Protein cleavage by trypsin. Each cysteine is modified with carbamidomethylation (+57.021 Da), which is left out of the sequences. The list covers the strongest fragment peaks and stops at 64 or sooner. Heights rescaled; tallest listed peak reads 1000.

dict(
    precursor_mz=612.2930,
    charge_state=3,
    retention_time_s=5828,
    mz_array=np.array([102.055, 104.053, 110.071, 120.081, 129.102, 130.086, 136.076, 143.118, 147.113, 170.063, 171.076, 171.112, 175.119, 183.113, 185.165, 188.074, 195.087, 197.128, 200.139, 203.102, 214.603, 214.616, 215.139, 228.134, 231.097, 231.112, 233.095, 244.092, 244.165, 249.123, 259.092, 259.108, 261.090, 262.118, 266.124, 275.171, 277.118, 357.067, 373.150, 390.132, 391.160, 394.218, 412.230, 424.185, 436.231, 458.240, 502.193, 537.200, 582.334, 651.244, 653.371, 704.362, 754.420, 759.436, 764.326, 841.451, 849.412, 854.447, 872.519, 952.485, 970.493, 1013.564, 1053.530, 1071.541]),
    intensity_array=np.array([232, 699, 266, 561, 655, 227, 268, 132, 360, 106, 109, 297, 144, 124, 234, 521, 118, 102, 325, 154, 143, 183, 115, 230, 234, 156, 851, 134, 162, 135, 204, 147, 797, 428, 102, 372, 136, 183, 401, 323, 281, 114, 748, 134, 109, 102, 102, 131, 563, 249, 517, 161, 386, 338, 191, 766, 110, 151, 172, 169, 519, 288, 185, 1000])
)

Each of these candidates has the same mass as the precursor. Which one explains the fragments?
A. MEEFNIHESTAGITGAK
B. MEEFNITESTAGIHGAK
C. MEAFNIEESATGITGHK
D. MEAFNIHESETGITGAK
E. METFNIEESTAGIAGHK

Option B.

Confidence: firm
Marked peaks:
y1: 147.113
y3: 275.171
y4: 412.230
y6: 582.334
y7: 653.371
y8: 754.420
y9: 841.451
y10: 970.493
y11: 1071.541
b2: 261.090
b3: 390.132
b4: 537.200
b5: 651.244
b6: 764.326
y1-H2O: 129.102
y1-NH3: 130.086
y2-H2O: 200.139
y4-H2O: 394.218
y10-H2O: 952.485
y11-H2O: 1053.530
a2: 233.095
int. GI-CO: 143.118
int. GI: 171.112
int. HG: 195.087
int. IT-H2O: 197.128
int. TE-CO: 203.102
int. IT: 215.139
int. NI: 228.134
int. TE: 231.097
int. EF-CO: 249.123
int. EE: 259.092
int. EF-H2O: 259.108
int. FN: 262.118
int. HGA: 266.124
int. EF: 277.118
int. EFN-H2O: 373.150
int. EFN: 391.160
Imm-E: 102.055
Imm-M: 104.053
Imm-H: 110.071
Imm-F: 120.081